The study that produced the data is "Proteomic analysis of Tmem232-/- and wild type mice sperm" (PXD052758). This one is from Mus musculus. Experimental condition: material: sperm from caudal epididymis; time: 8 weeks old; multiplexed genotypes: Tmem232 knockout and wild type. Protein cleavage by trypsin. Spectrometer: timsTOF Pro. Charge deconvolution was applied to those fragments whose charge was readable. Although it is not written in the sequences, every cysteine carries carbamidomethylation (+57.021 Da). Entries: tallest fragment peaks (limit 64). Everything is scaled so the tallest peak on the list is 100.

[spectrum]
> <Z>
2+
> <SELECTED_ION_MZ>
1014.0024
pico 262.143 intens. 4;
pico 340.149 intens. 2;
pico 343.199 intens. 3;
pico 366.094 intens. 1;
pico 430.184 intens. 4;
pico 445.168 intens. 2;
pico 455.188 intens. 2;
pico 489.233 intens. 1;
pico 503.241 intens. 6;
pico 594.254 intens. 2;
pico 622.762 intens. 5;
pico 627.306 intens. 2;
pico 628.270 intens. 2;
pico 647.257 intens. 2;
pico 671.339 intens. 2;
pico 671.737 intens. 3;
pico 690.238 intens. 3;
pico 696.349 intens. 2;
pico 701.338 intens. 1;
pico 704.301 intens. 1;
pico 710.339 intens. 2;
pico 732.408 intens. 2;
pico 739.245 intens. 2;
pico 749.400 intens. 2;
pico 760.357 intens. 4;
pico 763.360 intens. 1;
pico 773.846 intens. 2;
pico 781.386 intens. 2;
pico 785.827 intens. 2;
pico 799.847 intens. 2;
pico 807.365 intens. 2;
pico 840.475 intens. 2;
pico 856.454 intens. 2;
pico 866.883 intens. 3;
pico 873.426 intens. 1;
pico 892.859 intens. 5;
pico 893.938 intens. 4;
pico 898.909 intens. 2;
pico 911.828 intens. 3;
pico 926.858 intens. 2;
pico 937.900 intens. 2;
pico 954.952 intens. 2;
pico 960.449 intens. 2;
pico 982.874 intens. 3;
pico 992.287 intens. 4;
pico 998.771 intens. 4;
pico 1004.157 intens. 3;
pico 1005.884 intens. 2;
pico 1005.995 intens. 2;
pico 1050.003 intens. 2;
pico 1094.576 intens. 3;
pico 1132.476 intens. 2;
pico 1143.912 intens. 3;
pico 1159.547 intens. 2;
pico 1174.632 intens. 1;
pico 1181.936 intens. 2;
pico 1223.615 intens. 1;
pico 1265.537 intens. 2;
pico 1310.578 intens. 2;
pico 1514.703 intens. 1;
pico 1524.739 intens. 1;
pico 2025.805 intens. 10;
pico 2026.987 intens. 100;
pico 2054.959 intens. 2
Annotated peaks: 503.241 is y5 | 760.357 is y7 | 807.365 is b7 | 1524.739 is b13 | 2026.987 is precursor
Peptide call: LQGHQDQIFSLAWSPDGK
Certainty: possible
Alternatives: n/a
Precursor neutral mass: 2025.990 Da